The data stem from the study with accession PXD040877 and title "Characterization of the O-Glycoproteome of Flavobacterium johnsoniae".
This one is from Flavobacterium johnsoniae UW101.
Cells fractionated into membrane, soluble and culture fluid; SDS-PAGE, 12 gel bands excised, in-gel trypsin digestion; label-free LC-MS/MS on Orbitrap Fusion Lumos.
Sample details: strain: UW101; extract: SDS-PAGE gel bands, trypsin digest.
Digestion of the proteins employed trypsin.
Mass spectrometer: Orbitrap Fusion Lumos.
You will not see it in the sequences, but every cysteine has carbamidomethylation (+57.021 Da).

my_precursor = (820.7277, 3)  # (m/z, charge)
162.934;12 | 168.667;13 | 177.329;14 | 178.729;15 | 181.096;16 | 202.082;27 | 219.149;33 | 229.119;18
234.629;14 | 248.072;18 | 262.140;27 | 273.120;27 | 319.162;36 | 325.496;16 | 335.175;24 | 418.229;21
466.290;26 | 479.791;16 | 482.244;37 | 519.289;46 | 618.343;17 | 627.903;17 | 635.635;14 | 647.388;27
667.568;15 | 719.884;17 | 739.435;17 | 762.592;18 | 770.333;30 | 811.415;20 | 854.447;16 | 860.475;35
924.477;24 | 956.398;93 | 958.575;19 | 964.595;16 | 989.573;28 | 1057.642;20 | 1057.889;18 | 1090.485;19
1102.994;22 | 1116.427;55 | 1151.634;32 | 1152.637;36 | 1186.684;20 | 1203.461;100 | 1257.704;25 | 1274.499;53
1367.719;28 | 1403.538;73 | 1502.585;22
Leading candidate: KKFDKPTIVEASCGECQFGMK
Match confidence: very high
Modifications: only the fixed ones
Molecular formula: C106H170N28O33S3
Error: -1.4 ppm
Backbone bonds with an ion: 11 of 20
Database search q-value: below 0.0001
From protein: Glutaminyl-tRNA synthetase (Fjoh_1741, A5FJ48)
Location: 22-42
Organism: Flavobacterium johnsoniae
Observed mass: 2459.161 Da
Peak assignments:
internal-VE 229.119
internal-SC 248.072
y3 335.175
b8²⁺ 479.791
y4 482.244
b4 519.289
b5 647.388
y6 770.333
y8 956.398
b8 958.575
b9 1057.642
y9 1116.427
b10 1186.684
y10 1203.461
y11 1274.499
y12 1403.538